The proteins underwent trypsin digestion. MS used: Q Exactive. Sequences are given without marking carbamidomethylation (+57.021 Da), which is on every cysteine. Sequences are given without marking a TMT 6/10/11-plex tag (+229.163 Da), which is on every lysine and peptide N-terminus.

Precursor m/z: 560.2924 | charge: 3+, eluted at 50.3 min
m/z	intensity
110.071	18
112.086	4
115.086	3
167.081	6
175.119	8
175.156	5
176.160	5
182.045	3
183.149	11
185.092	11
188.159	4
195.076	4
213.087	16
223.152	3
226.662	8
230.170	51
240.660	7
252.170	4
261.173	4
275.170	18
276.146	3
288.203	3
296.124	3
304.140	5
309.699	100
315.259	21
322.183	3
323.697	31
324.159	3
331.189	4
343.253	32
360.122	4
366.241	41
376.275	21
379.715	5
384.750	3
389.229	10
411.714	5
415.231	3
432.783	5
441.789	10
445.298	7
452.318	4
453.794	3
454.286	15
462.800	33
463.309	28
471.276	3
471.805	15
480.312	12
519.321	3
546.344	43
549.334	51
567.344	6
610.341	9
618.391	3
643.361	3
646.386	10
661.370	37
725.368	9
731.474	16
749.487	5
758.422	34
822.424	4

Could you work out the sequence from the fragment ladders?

Neutral precursor mass: 1677.855 Da, from m/z 560.2924 at charge 3+.

y ladder (C-terminus first), start = water + proton (19.018):
y1 376.275: +357.257 = K(+229.16)
y2 463.309: +87.034 = S
y3 610.341: +147.032 = M(+15.99)
y4 725.368: +115.027 = D
y5 822.424: +97.056 = P
Step from the last y ion to MH+: 856.44 = a gap of unknown composition

b fragments, read from the N-terminus, starting with one proton (1.007):
b1 343.253: +342.246 = L/I with the terminal +229.16
b2 480.312: +137.059 = H

Given the precursor mass, the b ion at 480.312 and the y ion at 822.424 break bonds that are 377.13 apart: a gap of unknown composition

So far the sequence reads LH[377.13]PDM[+15.9949]SK, with masses in place of the unread parts. Each L may be isoleucine.

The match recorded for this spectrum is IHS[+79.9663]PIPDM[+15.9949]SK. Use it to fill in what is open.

- S[+79.9663]PI: calculated 377.135, observed 377.13
Calculated mass 1677.857 Da; observed 1677.855 Da.

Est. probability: 0.99
Annotation:
* 110.071 = imm(H)
* 223.152 = y2-H2O^2
* 230.170 = intact tag
* 240.660 = b2^2
* 275.170 = b3-H3PO4^2
* 315.259 = a1
* 323.697 = b4-H3PO4^2
* 324.159 = b3^2
* 343.253 = b1
* 360.122 = internal-PDM[+15.9949]
* 376.275 = y1
* 379.715 = y5-CH4SO^2
* 411.714 = y5^2
* 445.298 = y2-H2O
* 452.318 = a2
* 463.309 = y2
* 480.312 = b2
* 546.344 = y3-CH4SO
* 549.334 = b3-H3PO4
* 610.341 = y3
* 646.386 = b4-H3PO4
* 661.370 = y4-CH4SO
* 725.368 = y4
* 758.422 = y5-CH4SO
* 822.424 = y5